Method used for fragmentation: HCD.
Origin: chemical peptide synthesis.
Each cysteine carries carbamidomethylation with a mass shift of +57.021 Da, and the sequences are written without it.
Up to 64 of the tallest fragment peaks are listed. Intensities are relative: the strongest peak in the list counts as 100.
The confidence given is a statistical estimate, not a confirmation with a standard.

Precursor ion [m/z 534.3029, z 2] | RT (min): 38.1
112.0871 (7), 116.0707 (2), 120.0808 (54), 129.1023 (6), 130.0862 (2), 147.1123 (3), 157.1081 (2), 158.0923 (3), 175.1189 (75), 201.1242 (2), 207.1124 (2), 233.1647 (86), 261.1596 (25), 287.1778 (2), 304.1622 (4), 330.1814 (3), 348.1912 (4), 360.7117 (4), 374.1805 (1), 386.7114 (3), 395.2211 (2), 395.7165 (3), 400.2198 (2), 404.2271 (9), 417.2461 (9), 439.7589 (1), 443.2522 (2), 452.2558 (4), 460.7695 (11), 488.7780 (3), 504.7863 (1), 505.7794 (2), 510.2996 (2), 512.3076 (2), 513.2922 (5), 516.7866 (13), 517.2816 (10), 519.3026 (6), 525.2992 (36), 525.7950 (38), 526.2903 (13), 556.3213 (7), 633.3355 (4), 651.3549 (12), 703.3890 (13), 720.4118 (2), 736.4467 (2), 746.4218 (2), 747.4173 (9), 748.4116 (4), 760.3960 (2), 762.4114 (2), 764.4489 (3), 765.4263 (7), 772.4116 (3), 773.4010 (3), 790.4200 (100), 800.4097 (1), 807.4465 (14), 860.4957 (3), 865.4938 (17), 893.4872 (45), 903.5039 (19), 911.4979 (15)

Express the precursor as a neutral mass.
Evaluating 2 × (m/z − 1.00728) gives 1066.591 Da.

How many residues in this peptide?
It contains 8 residues.

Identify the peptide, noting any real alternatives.
FLSFRLER
Confidence: 0.99
Competing matches: none in contention

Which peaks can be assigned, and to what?
790.42 = y6-17, 233.16 = a2, 175.12 = y1, 120.08 = immonium F, 893.49 = b7, 525.80 = parent-17^2+, 525.30 = parent-18^2+, 261.16 = b2, 903.50 = y7-17, 865.49 = a7, 807.45 = y6, 703.39 = y5-17, 651.35 = b5, 460.77 = y7^2+, 747.42 = b6-17, 417.25 = y3, 404.23 = y6^2+, 556.32 = y4-17, 112.09 = immonium R-17, 348.19 = b3, 452.26 = y7-17^2+, 360.71 = y5^2+, 304.16 = y2, 764.45 = b6, 395.72 = y6-17^2+, 330.18 = b3-18, 158.09 = y1-17, 201.12 = int(LS), 400.22 = y3-17, 720.41 = y5, 736.45 = a6, 287.18 = y4^2+, 157.11 = y1-18, 395.22 = y6-18^2+

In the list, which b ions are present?
b2, b3, b5, b6 and b7.

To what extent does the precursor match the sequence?
From the calculated m/z, 534.3035, an error of -1.0 ppm follows.

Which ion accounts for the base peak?
mz=790.4200; ion=y6-17; description=the last 6 residues (SFRLER), charge 1+ after loss of ammonia

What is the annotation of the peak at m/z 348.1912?
The m/z 348.1912 peak is b3, meaning the first 3 residues (FLS), charge 1+.